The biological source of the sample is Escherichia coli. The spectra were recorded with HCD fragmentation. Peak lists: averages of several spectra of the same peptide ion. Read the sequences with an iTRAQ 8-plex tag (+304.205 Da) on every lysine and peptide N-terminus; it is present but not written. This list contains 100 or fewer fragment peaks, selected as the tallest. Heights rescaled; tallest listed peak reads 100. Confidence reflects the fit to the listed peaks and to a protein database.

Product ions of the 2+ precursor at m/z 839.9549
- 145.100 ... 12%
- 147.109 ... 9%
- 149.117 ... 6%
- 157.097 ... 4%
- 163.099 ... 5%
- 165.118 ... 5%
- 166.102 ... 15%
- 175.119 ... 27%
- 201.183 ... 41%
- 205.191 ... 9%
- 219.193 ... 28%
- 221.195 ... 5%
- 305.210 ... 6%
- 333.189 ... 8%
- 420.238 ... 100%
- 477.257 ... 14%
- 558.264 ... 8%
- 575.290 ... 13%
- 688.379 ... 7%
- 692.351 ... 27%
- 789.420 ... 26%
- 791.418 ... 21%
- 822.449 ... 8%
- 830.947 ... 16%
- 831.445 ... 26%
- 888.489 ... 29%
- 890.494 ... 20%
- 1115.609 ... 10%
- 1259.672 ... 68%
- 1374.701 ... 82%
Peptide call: DGSQVVTLNQGTR
ID confidence: 99%
Formula: C62[13C]7H119N22[15N]O25
Theoretical neutral mass: 1677.8953 Da
Order taken from the database: N9-Q10, G11-T12
Labelled peaks: 175.119: y1; 305.210: intact tag; 333.189: y3; 420.238: b1; 477.257: b2; 558.264: y5-NH3; 575.290: y5; 688.379: y6; 692.351: b4; 789.420: y7; 791.418: b5; 830.947: prec-H2O++; 831.445: prec-NH3++; 888.489: y8; 890.494: b6; 1115.609: y10; 1259.672: y12